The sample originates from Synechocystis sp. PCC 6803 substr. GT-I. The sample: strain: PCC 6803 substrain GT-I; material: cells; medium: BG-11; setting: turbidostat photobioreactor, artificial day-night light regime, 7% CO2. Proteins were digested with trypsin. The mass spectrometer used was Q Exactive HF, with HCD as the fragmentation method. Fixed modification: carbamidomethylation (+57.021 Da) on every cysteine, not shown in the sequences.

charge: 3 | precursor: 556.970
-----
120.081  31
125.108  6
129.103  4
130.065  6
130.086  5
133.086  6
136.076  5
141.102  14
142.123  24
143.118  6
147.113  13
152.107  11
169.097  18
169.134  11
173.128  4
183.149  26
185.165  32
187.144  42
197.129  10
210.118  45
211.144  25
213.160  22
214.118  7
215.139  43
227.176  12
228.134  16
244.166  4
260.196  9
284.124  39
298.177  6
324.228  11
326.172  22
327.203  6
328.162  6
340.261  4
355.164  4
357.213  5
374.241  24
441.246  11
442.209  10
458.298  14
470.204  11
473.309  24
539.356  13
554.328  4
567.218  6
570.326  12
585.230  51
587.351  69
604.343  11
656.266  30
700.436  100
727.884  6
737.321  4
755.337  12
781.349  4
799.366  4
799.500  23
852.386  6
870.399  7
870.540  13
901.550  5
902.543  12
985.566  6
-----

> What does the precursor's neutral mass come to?
1667.888 Da. Working: subtract the proton mass 1.00728 from the m/z, then multiply by 3.

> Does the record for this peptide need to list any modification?
The answer is no.

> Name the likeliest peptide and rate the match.
LTPADWDAVLNVNLK
Est. probability: 99%
Not ruled out: nothing close

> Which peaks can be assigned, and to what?
y1-H2O at 129.103; y1-NH3 at 130.086; int PA-CO at 141.102; y1 at 147.113; int PA at 169.097; int VL-CO at 185.165; a2 at 187.144; b2-H2O at 197.129; int VL at 213.160; int NV at 214.118; b2 at 215.139; int LN at 228.134; y2 at 260.196; int PAD at 284.124; int VLN at 327.203; int NVN at 328.162; y3-NH3 at 357.213; y3 at 374.241; int LNVN at 441.246; int PADW at 470.204; y4 at 473.309; y5-NH3 at 570.326; int PADWD at 585.230; y5 at 587.351; int PADWDA at 656.266; y6 at 700.436; y13²⁺ at 727.884; b7-H2O at 781.349; b7 at 799.366; y7 at 799.500; b8-H2O at 852.386; b8 at 870.399; y8 at 870.540; y9 at 985.566

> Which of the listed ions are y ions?
y1, y2, y3, y4, y5, y6, y7, y8, y9 and y13.

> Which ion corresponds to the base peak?
m/z 700.436 = y6; the last 6 residues (LNVNLK), charge 1+.

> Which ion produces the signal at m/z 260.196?
m/z 260.196 represents y2, namely the last 2 residues (LK), charge 1+.